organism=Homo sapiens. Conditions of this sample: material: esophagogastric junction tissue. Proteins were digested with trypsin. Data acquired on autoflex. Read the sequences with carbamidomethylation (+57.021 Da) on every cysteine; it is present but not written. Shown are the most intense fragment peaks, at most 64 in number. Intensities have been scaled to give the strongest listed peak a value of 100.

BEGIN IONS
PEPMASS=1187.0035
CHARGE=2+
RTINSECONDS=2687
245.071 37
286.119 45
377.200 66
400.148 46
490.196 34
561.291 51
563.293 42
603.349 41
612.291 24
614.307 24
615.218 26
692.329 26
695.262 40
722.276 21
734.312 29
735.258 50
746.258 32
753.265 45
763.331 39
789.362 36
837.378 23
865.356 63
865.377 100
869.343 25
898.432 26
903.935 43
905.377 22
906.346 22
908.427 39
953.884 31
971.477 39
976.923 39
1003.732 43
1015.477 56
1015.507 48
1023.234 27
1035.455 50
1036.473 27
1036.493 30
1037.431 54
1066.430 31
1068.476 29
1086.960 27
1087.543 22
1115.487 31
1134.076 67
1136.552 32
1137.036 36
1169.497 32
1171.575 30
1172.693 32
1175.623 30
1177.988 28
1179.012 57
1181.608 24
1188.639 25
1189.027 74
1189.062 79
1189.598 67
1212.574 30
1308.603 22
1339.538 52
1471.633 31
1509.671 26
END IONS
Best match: NSGYSDAGLGLGDETDEMPSTEK 75%
Measured neutral mass: 2371.992 Da
Annotation: 865.377 is b(9), 377.200 is y(3), 1037.431 is y(9), 561.291 is y(5), 735.258 is b(8)-NH3, 1035.455 is b(11), 695.262 is b(7), 1177.988 is p-H2O(2+), 692.329 is y(6), 837.378 is a(9), 905.377 is b(10)-NH3